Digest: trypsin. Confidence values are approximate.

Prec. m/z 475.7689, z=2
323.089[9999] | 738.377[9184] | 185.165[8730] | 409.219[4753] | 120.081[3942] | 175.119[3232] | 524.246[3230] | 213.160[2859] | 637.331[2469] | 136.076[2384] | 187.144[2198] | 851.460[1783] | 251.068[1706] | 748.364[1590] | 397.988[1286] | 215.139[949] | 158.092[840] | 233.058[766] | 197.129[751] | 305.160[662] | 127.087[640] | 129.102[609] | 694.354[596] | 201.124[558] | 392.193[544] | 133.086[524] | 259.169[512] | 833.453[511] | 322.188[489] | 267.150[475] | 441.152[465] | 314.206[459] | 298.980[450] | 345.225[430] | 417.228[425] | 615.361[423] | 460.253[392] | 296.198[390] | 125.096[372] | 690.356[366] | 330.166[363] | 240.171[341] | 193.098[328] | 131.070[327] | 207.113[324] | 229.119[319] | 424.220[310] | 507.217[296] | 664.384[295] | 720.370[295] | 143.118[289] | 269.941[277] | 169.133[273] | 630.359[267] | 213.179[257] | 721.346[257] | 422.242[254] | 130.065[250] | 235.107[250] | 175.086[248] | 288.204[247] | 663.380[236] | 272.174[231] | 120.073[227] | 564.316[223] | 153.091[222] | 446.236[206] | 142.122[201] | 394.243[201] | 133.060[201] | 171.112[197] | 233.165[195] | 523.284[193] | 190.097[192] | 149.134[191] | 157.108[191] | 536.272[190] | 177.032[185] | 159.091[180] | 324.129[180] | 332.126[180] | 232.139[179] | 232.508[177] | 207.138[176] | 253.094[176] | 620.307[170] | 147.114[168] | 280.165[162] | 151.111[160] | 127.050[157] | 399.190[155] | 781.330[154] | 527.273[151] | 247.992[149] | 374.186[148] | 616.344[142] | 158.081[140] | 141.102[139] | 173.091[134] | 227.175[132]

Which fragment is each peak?
- Imm-F, 120.081
- y1-H2O, 157.108
- y1-NH3, 158.092
- y1, 175.119
- a2, 185.165
- internal LT-CO, 187.144
- internal LT-H2O, 197.129
- internal LD-CO, 201.124
- internal SF-CO, 207.113
- b2, 213.160
- internal LT, 215.139
- internal LD, 229.119
- internal SF, 235.107
- b3-H2O, 296.198
- y2-NH3, 305.160
- b3, 314.206
- y2, 322.188
- internal TLD, 330.166
- y3-NH3, 392.193
- y3, 409.219
- y7-H2O^2, 417.228
- y4-NH3, 507.217
- y4, 524.246
- y5-NH3, 620.307
- y5, 637.331
- y6-H2O, 720.370
- y6-NH3, 721.346
- y6, 738.377
- y7-H2O, 833.453
- y7, 851.460

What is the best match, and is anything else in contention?
VLTLDSFR
Chance of being right: 0.99
Also possible: none found